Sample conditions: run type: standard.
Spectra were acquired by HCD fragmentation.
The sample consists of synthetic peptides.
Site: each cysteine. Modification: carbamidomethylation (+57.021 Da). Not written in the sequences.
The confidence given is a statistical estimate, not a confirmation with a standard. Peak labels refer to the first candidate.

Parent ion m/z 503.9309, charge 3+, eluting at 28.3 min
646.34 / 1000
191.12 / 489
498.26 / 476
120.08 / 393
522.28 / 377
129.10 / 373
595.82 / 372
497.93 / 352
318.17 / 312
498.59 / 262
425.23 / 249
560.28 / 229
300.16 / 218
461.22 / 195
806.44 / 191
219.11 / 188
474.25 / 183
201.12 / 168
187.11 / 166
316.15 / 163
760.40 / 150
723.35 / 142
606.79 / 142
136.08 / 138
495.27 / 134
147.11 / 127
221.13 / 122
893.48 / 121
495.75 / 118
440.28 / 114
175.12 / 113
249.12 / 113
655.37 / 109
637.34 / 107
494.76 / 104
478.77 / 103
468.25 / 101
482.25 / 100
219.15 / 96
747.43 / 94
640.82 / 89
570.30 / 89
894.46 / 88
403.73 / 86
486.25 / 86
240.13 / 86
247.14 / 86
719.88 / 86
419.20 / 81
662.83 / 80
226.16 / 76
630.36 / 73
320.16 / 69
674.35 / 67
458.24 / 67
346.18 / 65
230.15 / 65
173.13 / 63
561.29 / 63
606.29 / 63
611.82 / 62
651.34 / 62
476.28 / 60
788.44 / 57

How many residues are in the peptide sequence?
The peptide has 13 residues.

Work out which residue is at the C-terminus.
R, that is, arginine.

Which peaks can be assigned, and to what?
175.12 = y1 +R; 655.37 = y5; 478.77 = y8(2+) +STL; 522.28 = y9(2+) +S; 595.82 = y10(2+) +F; 646.34 = y11(2+) +T; 719.88 = y12(2+) +F; 219.11 = b2 +AF; 320.16 = b3 +T; 637.34 = y11-H2O(2+); 191.12 = a2; 497.93 = p-H2O(3+); 498.26 = p-NH3(3+); 221.13 = FT-CO internal; 249.12 = FT internal; 120.08 = Imm-F

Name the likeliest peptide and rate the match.
AFTFSSTLNTHKR, secure, 99%

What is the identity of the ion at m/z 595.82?
The peak at m/z 595.82 is assigned to y10(2+), which represents the last 10 residues (FSSTLNTHKR), charge 2+.

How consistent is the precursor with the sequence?
The calculated m/z is 503.9318, so the error is -1.8 ppm.

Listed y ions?
y1, y5, y8, y9, y10, y11 and y12.